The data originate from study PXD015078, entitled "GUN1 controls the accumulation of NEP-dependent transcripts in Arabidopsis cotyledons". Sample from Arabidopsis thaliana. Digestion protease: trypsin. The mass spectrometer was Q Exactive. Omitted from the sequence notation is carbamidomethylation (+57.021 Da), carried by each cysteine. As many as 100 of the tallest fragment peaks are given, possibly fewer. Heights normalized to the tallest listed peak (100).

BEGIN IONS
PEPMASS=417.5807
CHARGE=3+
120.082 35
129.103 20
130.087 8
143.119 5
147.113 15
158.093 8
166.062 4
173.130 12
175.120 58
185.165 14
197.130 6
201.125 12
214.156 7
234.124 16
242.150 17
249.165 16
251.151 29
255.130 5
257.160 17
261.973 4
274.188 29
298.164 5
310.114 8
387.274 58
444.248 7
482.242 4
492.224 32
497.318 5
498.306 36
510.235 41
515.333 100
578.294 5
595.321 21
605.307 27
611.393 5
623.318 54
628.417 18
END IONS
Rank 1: IHGDSLLQIVR, firm, 99%
Formula: C55H95N17O16; Theoretical neutral mass: 1249.7143 Da; Error: +4.8 ppm; Share of listed intensity explained: 78%
Peak identities: 515.333 = y4 | 175.120 = y1 | 387.274 = y3 | 623.318 = b6 | 510.235 = b5 | 498.306 = y4-NH3 | 492.224 = b5-H2O | 274.188 = y2 | 251.151 = b2 | 605.307 = b6-H2O | 595.321 = a6 | 628.417 = y5 | 257.160 = y2-NH3 | 242.150 = int(LQ) | 201.125 = int(SL) | 173.130 = int(SL-CO) | 158.093 = y1-NH3 | 310.114 = int(HGD) | 214.156 = int(LQ-CO) | 611.393 = y5-NH3 | 482.242 = a5